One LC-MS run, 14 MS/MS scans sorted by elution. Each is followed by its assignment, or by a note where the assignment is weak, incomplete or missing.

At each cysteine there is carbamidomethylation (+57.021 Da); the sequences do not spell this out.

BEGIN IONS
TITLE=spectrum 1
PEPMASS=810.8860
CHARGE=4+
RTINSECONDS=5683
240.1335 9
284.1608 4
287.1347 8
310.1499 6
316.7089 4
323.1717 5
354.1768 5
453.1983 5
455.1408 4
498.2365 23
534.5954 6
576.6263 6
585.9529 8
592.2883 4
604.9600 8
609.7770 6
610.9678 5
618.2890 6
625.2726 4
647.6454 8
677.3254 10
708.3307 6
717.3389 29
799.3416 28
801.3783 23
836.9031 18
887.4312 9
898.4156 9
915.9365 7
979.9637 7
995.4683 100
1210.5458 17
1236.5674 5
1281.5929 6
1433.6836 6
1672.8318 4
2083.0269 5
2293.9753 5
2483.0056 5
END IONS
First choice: ATHNNESKPAANPTPAATGQASQPVSSSEFDK with an M+1 precursor (prob. 0.90)
Formula: C135H211N41O52; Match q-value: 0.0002
Identified fragments:
internal PAA 240.13
internal PVS 284.16
internal TGQ 287.13
b(3) 310.15
internal PAAN 354.18
y(9)++ 498.24
b(16)+++ 534.60
b(12)-NH3++ 609.78
b(19)+++ 610.97
b(12)++ 618.29
y(5) 625.27
b(21)+++ 677.33
b(14)-H2O++ 708.33
b(14)++ 717.34
y(7) 799.34
b(16)++ 801.38
b(17)++ 836.90
b(18)++ 887.43
y(8) 898.42
b(19)++ 915.94
b(20)++ 979.96
y(9) 995.47
y(11) 1210.55
y(12) 1281.59
b(14) 1433.68
b(17) 1672.83

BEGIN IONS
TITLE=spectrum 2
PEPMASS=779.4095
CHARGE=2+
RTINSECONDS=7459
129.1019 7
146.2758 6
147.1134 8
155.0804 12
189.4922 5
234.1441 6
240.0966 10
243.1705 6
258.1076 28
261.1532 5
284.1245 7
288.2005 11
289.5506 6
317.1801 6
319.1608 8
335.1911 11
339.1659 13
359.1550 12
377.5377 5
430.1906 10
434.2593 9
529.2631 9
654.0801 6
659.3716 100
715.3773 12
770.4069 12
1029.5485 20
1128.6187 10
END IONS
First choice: ATEQVELQPGAVTSK (prob. 0.99)
Formula: C66H112N18O25; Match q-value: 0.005
Identified fragments:
y(1)-H2O 129.10
y(1) 147.11
b(2)-H2O 155.08
y(2) 234.14
internal EQ-H2O 240.10
internal EQ 258.11
b(3)-H2O 284.12
y(3)-H2O 317.18
y(3) 335.19
internal TEQ 359.16
b(4) 430.19
y(4) 434.26
b(5) 529.26
y(7) 659.37
precursor-H2O++ 770.41
y(10) 1029.55
y(11) 1128.62

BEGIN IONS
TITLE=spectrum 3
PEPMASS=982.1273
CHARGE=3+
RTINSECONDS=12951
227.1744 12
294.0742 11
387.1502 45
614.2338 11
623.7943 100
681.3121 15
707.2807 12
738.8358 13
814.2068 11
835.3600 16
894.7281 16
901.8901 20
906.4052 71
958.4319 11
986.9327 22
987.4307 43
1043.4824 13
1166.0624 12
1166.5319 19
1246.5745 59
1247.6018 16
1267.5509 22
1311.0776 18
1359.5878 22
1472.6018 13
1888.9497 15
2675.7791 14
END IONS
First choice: LLPSSDGSTLGIYYDDPNTVKEENCR with an M+1 precursor (prob. 0.90)
Formula: C125H195N33O47S; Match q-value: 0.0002
Identified fragments:
b(2) 227.17
internal PSSD 387.15
y(10)++ 623.79
y(11)++ 681.31
y(5) 707.28
y(12)++ 738.84
y(6) 835.36
y(14)++ 901.89
y(24)+++ 906.41
y(15)++ 958.43
y(16)++ 986.93
y(16)++ 13C 987.43
y(17)++ 1043.48
y(10) 1246.57

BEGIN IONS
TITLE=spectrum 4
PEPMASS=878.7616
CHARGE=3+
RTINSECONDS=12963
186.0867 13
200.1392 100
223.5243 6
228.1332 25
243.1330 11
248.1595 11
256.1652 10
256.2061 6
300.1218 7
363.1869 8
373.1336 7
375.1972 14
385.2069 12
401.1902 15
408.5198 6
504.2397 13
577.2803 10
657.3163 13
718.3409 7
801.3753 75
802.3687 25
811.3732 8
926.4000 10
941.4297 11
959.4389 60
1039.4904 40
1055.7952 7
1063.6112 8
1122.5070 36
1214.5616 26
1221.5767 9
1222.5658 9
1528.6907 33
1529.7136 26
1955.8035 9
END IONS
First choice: AAIESSQNDLGQVVVYGTPAEEGGGGK with an M+1 precursor (prob. 0.90)
Formula: C111H177N31O43; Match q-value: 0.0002
Identified fragments:
internal GQ 186.09
internal QV-CO 200.14
internal QV 228.13
internal IE 243.13
b(3) 256.17
internal EEGG 373.13
y(5) 375.20
b(4) 385.21
y(9)++ 401.19
y(6) 504.24
b(8) 801.38
y(11)-H2O 941.43
y(11) 959.44
y(12) 1122.51
b(12) 1214.56
y(13) 1221.58

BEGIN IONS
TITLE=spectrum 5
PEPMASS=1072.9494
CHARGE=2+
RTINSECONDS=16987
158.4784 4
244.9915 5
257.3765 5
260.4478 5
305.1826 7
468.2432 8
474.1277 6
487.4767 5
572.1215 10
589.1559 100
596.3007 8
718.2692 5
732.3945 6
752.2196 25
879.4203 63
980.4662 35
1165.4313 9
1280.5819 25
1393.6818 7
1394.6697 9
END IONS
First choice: CSEN(-17.03)DYINWTPADQYGTK (prob. 0.70)
Identified fragments:
y(3) 305.18
y(4) 468.24
b(4) 474.13
b(5)-NH3 572.12
b(5) 589.16
y(5) 596.30
b(6) 752.22
y(8) 879.42
y(9) 980.47
b(9) 1165.43
y(11) 1280.58
y(12) 1393.68

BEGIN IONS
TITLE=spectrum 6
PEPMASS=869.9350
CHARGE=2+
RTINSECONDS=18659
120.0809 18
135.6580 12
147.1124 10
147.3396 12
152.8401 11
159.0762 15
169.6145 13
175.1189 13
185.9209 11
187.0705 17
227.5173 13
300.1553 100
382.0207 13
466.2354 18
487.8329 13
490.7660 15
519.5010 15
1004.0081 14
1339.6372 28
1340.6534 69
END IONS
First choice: DALVPENTWFVGYAR with an M+1 precursor (prob. 0.90)
Formula: C81H116N20O23; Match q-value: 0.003
Identified fragments:
immonium F 120.08
a(2) 159.08
y(1) 175.12
b(2) 187.07
b(3) 300.16
y(4) 466.24
y(11) 1339.64

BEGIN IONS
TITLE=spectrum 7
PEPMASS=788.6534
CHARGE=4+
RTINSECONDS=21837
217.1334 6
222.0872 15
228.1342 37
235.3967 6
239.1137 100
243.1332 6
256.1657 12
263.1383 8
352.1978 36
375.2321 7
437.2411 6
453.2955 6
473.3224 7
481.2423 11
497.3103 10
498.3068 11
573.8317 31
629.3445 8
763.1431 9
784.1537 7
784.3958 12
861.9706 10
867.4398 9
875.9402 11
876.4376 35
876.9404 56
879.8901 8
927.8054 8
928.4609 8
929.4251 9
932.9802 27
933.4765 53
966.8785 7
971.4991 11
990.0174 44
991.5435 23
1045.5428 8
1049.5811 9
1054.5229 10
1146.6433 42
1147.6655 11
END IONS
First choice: THLELDNCANPHCITVKPYNQILTGIK with an M+2 precursor (prob. 0.60)
Identified fragments:
b(2) 239.11
internal LE 243.13
b(3) 352.20
b(4) 481.24
y(10)++ 573.83
b(15)-H2O++ 879.89
b(16)-H2O++ 929.43
y(24)+++ 933.48
y(17)++ 991.54
y(9) 1049.58
y(10) 1146.64

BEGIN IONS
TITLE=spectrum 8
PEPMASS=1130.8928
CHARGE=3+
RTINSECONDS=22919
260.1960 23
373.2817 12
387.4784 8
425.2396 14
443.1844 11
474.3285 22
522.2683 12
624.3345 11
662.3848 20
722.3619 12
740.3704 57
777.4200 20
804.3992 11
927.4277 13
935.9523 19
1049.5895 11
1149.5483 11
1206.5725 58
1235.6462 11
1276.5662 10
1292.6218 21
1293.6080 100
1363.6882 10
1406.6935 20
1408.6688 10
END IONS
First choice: FAPSHTVPVLDAQQDYTLISGEENN(+0.98)GMTILK with an M+1 precursor (prob. 0.90)
Formula: C149H233N37O51S
Identified fragments:
y(2) 260.20
y(3) 373.28
internal PVLD 425.24
y(4) 474.33
internal PSHTV 522.27
internal PVLDAQ 624.33
y(6) 662.38
b(7)-H2O 722.36
b(7) 740.37
y(7) 777.42
b(17)-NH3++ 927.43
b(17)++ 935.95
b(10) 1049.59
y(10) 1149.55
y(11) 1206.57
b(12) 1235.65
y(12)-NH3 1276.57
y(12) 1293.61
b(13) 1363.69
y(13) 1406.69

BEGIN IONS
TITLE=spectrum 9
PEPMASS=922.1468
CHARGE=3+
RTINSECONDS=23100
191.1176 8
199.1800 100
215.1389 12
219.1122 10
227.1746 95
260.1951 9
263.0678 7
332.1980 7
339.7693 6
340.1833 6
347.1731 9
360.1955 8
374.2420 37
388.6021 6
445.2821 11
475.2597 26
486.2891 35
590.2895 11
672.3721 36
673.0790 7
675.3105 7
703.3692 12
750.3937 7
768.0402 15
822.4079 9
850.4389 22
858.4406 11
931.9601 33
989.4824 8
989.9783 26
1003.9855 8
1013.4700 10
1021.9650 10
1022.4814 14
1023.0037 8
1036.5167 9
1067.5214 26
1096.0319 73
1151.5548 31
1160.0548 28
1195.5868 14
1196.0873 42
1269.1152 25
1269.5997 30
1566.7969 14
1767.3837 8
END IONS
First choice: LIFAQGGVDFTDERIEGKDWPELK with an M+1 precursor (prob. 0.90)
Formula: C126H191N31O39; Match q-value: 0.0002
Identified fragments:
internal FA-CO 191.12
a(2) 199.18
internal FA 219.11
b(2) 227.17
y(2) 260.20
internal IFA 332.20
internal PEL 340.18
internal FAQ 347.17
b(3) 374.24
b(4) 445.28
y(4) 486.29
y(5) 672.37
y(12)++ 750.39
y(14)++ 858.44
y(15)++ 931.96
y(16)++ 989.48
y(16)++ 13C 989.98
y(18)++ 1067.52
y(19)++ 1096.03
y(20)-NH3++ 1151.55
y(20)++ 1160.05
y(21)++ 1195.59
y(21)++ 13C 1196.09
y(22)++ 1269.12

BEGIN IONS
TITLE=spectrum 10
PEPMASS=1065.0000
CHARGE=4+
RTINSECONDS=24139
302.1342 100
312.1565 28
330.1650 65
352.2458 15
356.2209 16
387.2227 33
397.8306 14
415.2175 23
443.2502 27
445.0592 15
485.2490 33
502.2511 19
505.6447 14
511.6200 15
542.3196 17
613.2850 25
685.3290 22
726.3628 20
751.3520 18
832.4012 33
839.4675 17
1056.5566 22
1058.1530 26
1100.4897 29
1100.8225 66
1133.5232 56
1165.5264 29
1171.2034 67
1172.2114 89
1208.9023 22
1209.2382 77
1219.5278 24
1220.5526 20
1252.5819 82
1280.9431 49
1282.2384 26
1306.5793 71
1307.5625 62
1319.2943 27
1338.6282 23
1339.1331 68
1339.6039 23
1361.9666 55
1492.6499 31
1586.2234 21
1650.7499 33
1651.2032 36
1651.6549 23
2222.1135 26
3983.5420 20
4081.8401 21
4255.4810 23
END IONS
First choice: ATEISELLVESYEDGDELRKEEVQSVSGSNEFAEFYR with an M+2 precursor (prob. 0.70); ATEISELLVESYEDGDELRKEEVQ(+0.98)SVSGSNEFAEFYR with an M+1 precursor (prob. 0.15)
The 1 Da shift has two readings: isotope or deamidation.
Identified fragments, assuming the first:
b(3) 302.13
internal EIS-H2O 312.16
internal EIS 330.17
a(4) 387.22
b(4) 415.22
internal ISEL 443.25
y(3) 485.25
b(5) 502.25
b(6)-H2O 613.29
y(5) 685.33
b(7)-H2O 726.36
y(6) 832.40
y(28)+++ 1100.49
y(28)+++ 13C 1100.82
y(29)+++ 1133.52
y(30)+++ 1171.20
y(31)+++ 1208.90
y(31)+++ 13C 1209.24
y(10) 1219.53
y(21)++ 1252.58
y(33)+++ 1280.94
y(11) 1306.58
y(23)++ 1338.63
y(23)++ 13C 1339.13
y(13) 1492.65

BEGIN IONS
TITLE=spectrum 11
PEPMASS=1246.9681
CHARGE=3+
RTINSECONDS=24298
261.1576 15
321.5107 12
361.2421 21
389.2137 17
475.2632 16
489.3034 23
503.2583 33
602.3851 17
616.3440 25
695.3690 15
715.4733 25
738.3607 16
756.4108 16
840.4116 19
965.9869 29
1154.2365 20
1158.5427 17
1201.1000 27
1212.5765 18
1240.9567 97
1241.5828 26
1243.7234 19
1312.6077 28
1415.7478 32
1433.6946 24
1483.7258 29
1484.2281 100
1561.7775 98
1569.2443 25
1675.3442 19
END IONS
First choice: IFQNIGVHDAEILELDERDDGDEIQSALLQLTK with an M+1 precursor (prob. 0.90)
Formula: C162H261N43O58; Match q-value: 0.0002
Identified fragments:
b(2) 261.16
y(3) 361.24
b(3) 389.21
a(4) 475.26
y(4) 489.30
b(4) 503.26
y(5) 602.39
b(5) 616.34
y(6) 715.47
y(17)++ 965.99
y(21)++ 1201.10
precursor-NH3+++ 1240.96
y(11) 1243.72
b(23)++ 1312.61
y(13) 1415.75
y(26)++ 1483.73
y(26)++ 13C 1484.23
y(28)++ 1561.78
y(30)++ 1675.34

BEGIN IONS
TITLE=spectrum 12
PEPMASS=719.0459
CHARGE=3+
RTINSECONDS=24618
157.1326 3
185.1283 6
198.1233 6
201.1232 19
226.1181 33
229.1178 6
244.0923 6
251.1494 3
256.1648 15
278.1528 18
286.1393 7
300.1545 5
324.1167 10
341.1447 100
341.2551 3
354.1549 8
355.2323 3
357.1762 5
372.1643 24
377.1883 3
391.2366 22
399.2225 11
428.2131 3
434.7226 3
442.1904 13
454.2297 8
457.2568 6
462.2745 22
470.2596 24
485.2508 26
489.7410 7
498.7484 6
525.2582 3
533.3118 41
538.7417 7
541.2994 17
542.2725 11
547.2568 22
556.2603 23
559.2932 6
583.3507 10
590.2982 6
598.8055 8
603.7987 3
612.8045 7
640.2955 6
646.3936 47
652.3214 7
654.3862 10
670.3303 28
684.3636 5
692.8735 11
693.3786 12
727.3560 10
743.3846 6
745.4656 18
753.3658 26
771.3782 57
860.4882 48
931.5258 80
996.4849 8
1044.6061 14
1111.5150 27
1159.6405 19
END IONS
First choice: FSHLGQTPQDIADVIAALMK (prob. 0.75)
Identified fragments:
internal IA-CO 157.13
internal IA 185.13
internal PQ-CO 198.12
internal DI-CO 201.12
internal PQ 226.12
internal DI 229.12
internal QD 244.09
internal HL 251.15
internal IAA 256.16
y(2) 278.15
internal ADV 286.14
internal DIA 300.15
internal PQD 341.14
b(3)-H2O 354.15
internal VIAA 355.23
internal QDI 357.18
b(3) 372.16
b(7)-H2O++ 377.19
y(3) 391.24
internal IADV 399.22
internal QDIA 428.21
b(8)++ 434.72
internal TPQD 442.19
internal PQDI 454.23
y(9)-H2O++ 457.26
y(4) 462.27
b(4) 485.25
b(9)-H2O++ 489.74
b(9)++ 498.75
y(5) 533.31
b(5) 542.27
b(10)-H2O++ 547.26
b(10)++ 556.26
b(11)-H2O++ 603.80
b(11)++ 612.80
internal PQDIAD 640.30
y(6) 646.39
b(6)-H2O 652.32
b(6) 670.33
y(13)-NH3++ 684.36
y(13)++ 692.87
y(13)++ 13C 693.38
a(7) 743.38
y(7) 745.47
b(7)-H2O 753.37
b(7) 771.38
y(8) 860.49
y(9) 931.53
b(9) 996.48
y(10) 1044.61
b(10) 1111.52
y(11) 1159.64

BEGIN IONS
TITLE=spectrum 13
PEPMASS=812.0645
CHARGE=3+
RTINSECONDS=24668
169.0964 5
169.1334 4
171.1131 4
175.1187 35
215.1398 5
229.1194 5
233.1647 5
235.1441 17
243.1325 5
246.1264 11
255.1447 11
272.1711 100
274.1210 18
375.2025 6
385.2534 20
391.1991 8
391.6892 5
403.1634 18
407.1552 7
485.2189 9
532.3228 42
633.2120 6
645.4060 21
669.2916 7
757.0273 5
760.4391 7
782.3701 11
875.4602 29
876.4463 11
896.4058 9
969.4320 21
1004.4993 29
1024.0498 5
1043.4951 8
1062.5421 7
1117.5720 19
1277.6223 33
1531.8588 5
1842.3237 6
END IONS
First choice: VYDQYLNFICLEDDLFIPR with an M+1 precursor (prob. 0.99)
Formula: C113H165N25O33S; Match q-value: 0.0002
Identified fragments:
y(1) 175.12
internal LE-CO 215.14
internal DL 229.12
a(2) 235.14
internal LE 243.13
internal IC-CO 246.13
y(2)-NH3 255.14
y(2) 272.17
internal IC 274.12
internal LNF 375.20
y(3) 385.25
internal YLN 391.20
internal CLE 403.16
internal YDQ 407.16
y(4) 532.32
y(5) 645.41
b(5) 669.29
y(6) 760.44
b(6) 782.37
y(7) 875.46
b(7) 896.41
y(8) 1004.50
b(8) 1043.50
y(9) 1117.57
y(10) 1277.62

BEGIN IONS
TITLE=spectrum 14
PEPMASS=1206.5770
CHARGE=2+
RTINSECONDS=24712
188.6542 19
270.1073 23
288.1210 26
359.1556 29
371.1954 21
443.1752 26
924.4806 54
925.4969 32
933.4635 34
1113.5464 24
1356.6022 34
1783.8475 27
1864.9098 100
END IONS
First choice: ATDASTPTEDWQAIMTFVEAVK with an M+1 precursor (prob. 0.60)
Identified fragments:
b(3)-H2O 270.11
b(3) 288.12
b(4) 359.16
internal PTED 443.18
y(8) 924.48
y(16) 1864.91

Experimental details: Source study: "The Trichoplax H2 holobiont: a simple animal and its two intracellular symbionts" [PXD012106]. The sample is from Trichoplax sp. H2. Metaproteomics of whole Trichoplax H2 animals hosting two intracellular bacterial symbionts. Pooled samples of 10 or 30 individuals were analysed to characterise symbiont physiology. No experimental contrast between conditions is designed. Conditions of this sample: material: whole animals. The proteins had been digested by trypsin. Setup: Q Exactive, HCD.